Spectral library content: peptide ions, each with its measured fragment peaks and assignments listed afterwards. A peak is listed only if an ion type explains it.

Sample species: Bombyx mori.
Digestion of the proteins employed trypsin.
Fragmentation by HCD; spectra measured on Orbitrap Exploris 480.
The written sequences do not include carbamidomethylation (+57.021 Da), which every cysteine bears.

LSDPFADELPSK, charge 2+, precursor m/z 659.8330
<peaks>
- 147.114 -- 32 <y1>
- 173.130 -- 45 <a2>
- 183.114 -- 19 <b2-18>
- 183.150 -- 11 <internal LP-28>
- 185.093 -- 21 <internal PS>
- 201.125 -- 27 <b2>
- 211.146 -- 9 <internal LP>
- 213.089 -- 12 <internal DP>
- 217.135 -- 39 <internal PF-28>
- 234.147 -- 16 <y2>
- 245.130 -- 25 <internal PF>
- 298.142 -- 24 <b3-18>
- 313.190 -- 12 <y3-18>
- 331.200 -- 100 <y3>
- 360.158 -- 10 <internal DPF>
- 431.196 -- 24 <internal DPFA>
- 444.285 -- 23 <y4>
- 502.262 -- 44 <y9^2+>
- 560.242 -- 19 <internal PFADE>
- 573.332 -- 15 <y5>
- 673.325 -- 23 <internal PFADEL>
- 688.357 -- 30 <y6>
- 759.394 -- 65 <y7>
- 875.386 -- 8 <b8>
- 906.464 -- 44 <y8>
- 1003.517 -- 68 <y9>
- 1118.545 -- 15 <y10>
- 1205.581 -- 15 <y11>
</peaks>
Match confidence: almost certain, 99%